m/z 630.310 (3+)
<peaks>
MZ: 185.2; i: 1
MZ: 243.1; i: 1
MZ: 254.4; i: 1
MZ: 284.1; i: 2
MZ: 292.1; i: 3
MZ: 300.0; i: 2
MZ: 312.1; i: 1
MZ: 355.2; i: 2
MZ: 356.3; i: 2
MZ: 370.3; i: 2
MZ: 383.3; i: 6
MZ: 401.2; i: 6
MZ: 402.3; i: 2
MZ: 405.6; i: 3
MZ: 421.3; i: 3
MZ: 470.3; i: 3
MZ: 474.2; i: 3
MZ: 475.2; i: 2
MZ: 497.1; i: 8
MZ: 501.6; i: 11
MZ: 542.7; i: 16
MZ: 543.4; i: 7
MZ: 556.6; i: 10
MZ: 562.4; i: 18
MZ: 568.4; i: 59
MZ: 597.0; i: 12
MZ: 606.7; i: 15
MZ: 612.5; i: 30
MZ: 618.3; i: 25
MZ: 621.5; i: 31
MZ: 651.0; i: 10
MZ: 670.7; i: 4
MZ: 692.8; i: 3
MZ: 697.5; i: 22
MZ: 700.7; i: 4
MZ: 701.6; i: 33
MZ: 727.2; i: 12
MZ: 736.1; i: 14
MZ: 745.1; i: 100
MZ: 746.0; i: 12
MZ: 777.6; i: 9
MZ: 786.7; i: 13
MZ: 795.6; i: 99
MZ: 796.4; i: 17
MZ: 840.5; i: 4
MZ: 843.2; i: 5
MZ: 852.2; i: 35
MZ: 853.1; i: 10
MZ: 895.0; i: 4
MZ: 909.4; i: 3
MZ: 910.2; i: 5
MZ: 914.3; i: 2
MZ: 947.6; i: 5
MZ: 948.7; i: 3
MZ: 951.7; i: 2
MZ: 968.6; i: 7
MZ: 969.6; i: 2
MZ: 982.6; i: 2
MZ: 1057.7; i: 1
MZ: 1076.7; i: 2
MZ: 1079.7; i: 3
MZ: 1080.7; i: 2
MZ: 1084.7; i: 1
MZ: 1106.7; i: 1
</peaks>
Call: ADLTSTTDHHIFEVHR[Label:13C(6)15N(4)]
P(correct): 99%
Alternative assignments: none in contention
Calculated monoisotopic mass: 1887.9103 Da; Intensity explained: 61%; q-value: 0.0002; Source protein: Capsular polysaccharide synthesis enzyme CapF (capF, A0A0H3KDF0); Protein positions: 18-33; Measured neutral mass: 1887.908 Da
Fragment matches: y1 at 185.2, b3 at 300.0, b4-H2O at 383.3, b4 at 401.2, b4 13C at 402.3, y3 at 421.3, b5-H2O at 470.3, y8 2+ at 542.7, y14 3+ at 568.4, b11 2+ at 597.0, y15 3+ at 606.7, y10 2+ at 651.0, y5 at 697.5, y11 2+ at 701.6, y12-H2O 2+ at 736.1, y12 2+ at 745.1, y13 2+ at 795.6, y14 2+ at 852.2, y15 2+ at 909.4, y7 at 947.6, y7 13C at 948.7, b10 at 1079.7, b10 13C at 1080.7

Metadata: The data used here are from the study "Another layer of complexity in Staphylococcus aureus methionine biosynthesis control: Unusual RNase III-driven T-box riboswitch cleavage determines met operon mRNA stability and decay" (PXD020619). In terms of species, the sample is from Staphylococcus aureus subsp. aureus str. Newman. Conditions of this sample: strain: Newman; material: cells; medium: chemically defined medium without methionine; treatment: methionine addition after methionine deprivation; dose: 10 mM methionine. Enzyme used for proteolysis: trypsin. MS2 resolution: low (0.5 m/z tolerance).